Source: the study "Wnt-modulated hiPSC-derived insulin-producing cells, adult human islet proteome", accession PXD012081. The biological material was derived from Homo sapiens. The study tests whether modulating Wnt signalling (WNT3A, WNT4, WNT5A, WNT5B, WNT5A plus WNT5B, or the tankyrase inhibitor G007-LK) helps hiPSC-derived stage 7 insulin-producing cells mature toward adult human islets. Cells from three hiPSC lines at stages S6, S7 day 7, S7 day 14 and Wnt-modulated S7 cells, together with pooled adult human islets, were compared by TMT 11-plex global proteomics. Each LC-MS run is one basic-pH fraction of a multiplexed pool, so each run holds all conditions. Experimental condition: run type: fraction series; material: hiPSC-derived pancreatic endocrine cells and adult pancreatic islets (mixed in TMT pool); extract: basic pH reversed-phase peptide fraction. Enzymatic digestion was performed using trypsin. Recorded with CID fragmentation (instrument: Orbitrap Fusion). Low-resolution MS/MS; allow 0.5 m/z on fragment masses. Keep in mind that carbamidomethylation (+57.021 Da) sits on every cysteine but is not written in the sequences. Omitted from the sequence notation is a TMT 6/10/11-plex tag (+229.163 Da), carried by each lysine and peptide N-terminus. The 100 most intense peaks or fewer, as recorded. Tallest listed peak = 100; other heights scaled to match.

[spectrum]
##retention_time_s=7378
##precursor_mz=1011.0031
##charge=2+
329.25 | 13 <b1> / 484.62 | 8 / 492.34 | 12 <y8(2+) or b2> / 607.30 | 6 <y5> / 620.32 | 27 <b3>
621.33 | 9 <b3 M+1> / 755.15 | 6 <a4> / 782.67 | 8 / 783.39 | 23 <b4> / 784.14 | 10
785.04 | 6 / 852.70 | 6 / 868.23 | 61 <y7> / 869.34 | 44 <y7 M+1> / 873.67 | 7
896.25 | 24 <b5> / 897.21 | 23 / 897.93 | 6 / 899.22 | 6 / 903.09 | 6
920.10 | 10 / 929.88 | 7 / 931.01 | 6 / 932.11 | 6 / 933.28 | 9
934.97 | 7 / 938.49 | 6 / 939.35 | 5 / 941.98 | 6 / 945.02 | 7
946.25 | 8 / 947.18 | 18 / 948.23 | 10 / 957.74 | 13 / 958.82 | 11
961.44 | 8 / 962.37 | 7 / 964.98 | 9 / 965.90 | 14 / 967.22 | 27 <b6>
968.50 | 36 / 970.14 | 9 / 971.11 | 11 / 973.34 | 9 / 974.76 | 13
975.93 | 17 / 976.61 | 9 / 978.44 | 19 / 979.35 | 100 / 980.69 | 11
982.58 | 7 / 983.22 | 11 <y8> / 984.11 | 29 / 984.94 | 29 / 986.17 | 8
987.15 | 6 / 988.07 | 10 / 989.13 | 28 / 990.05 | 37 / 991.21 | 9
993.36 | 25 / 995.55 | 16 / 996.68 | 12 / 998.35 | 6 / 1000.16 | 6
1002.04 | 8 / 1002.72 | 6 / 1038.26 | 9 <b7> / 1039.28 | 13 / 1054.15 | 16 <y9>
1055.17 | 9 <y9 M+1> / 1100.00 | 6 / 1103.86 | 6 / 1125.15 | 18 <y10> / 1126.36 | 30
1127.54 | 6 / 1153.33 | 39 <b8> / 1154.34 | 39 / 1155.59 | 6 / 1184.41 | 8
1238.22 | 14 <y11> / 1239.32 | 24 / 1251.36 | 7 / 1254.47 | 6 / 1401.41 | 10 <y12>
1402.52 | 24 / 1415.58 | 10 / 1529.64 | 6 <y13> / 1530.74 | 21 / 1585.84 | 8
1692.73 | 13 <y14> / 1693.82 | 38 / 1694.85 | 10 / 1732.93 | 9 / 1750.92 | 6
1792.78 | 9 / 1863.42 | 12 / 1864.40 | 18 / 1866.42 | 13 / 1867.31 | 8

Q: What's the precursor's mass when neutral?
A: With 1.00728 as the proton mass, (m/z − 1.00728) × 2 = 2019.992 Da.

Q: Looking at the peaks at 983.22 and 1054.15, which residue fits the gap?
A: The separation is 70.93, consistent with alanine (A) at residue mass 71.04.

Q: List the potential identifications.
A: VYQYLAADCTSTFPR - 99%

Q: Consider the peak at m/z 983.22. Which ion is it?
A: The peak at m/z 983.22 is the ion y8, which here means the last 8 residues (DCTSTFPR), charge 1+.

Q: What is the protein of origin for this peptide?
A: Laminin subunit beta-3 (LAMB3, Q13751), residues 145 to 159.

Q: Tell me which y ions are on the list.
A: y5, y7, y8, y9, y10, y11, y12, y13 and y14.